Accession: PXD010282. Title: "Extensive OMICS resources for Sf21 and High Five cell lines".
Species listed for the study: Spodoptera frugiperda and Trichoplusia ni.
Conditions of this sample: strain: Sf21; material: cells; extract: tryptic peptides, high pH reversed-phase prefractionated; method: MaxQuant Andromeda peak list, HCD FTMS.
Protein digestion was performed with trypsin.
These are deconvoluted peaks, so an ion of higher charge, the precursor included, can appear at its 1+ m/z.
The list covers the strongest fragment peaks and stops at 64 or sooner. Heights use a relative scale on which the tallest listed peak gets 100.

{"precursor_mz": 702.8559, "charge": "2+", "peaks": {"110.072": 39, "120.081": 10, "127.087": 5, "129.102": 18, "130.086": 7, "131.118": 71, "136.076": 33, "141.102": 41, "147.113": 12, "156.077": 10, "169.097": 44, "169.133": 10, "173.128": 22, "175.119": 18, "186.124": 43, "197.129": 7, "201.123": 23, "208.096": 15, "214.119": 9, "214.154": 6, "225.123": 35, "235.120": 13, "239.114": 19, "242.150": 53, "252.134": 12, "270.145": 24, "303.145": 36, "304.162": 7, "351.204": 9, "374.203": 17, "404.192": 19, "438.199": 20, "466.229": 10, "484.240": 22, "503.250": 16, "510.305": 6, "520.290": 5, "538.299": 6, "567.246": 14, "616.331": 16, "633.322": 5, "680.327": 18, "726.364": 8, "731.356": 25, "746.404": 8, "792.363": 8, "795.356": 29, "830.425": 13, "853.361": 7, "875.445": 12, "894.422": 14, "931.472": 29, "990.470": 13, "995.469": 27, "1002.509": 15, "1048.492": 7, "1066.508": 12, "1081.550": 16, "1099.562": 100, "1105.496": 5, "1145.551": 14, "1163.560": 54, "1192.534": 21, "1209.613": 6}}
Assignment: IQPATVDIESGM(ox)K
Match confidence: near certain, 99%
Chemical formula: C59H101N15O22S
Theoretical neutral mass: 1403.6966 Da
Precursor error: +0.4 ppm
Share of listed intensity explained: 48%
Residues whose order the peaks leave open: I1-Q2, S10-M12
Fragment ions: y1-H2O 129.102; y1-NH3 130.086; y1 147.113; a2 214.154; b2-NH3 225.123; b2 242.150; internal PAT-H2O 252.134; internal PAT 270.145; y4-CH4SO 374.203; y4 438.199; internal PATVD 484.240; y5 567.246; y6-CH4SO 616.331; y6 680.327; y7-CH4SO 731.356; y7 795.356; y8-CH4SO 830.425; y8 894.422; y9-CH4SO 931.472; y9 995.469; y10-CH4SO 1002.509; y10-H2O 1048.492; y10 1066.508; y11-CH4SO 1099.562; y11-H2O 1145.551; y11 1163.560